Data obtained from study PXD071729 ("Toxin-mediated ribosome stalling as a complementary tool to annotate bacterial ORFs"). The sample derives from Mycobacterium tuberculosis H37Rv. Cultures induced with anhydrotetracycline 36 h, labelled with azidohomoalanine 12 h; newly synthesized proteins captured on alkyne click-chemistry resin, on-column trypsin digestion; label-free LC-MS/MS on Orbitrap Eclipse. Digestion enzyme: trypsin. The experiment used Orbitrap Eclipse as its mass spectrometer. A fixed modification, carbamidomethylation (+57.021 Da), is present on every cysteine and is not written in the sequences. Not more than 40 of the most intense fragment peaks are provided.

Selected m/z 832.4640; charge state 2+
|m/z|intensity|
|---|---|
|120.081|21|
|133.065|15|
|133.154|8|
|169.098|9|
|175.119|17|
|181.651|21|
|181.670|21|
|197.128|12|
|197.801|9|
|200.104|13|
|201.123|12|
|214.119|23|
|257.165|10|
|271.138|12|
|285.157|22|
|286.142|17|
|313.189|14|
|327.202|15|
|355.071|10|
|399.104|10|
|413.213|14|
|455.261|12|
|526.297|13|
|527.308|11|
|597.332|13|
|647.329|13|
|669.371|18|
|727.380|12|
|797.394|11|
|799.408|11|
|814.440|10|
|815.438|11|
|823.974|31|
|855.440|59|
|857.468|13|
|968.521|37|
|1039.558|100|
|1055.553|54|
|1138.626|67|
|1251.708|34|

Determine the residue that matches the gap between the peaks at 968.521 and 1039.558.
The interval measures 71.037 and matches alanine (A), residue mass 71.037.

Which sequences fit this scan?
AAAAQLVALGELFAYR - 99%

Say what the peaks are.
y9: 1039.558
y10: 1138.626
y7: 855.440
y8: 968.521
y11: 1251.708
b3: 214.119
b4: 285.157
imm F: 120.081
y5: 669.371
y1: 175.119
internal AQL: 313.189
b5: 413.213
b6: 526.297
internal AQ: 200.104
internal AAQ: 271.138